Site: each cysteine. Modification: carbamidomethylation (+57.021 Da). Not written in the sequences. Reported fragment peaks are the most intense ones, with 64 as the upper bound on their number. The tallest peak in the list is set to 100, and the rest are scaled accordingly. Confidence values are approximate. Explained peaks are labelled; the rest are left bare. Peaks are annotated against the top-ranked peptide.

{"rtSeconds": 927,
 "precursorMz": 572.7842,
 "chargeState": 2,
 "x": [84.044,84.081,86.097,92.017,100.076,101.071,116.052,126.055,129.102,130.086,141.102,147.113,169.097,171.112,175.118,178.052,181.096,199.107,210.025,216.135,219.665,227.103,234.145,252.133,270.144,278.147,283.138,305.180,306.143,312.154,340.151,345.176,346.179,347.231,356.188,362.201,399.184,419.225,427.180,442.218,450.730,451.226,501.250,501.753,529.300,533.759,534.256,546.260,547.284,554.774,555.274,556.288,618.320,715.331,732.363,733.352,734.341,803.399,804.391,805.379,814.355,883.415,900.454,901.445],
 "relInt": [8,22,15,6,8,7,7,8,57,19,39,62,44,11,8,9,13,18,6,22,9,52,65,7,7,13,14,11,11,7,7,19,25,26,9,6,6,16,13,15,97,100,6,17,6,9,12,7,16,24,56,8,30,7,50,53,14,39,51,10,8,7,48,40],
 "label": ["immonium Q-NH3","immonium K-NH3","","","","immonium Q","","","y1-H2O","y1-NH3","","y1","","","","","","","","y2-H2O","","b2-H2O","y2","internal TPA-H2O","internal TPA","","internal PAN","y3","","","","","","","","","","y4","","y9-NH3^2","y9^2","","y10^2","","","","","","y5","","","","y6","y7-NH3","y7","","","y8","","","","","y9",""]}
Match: (ac)-TTPANAQNASK
Confidence in the match: high
Modifications: acetylation on the N-terminus
Monoisotopic mass: 1143.5520 Da
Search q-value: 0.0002
Protein match: E3 ubiquitin-protein ligase RING1 (RING1, Q06587)
Residues: 2-12
Taxon: Homo sapiens
Order taken from the database: none

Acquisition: This sample is of Homo sapiens origin. Protein digestion was performed with trypsin. Instrument: Q Exactive HF (fragmentation by HCD).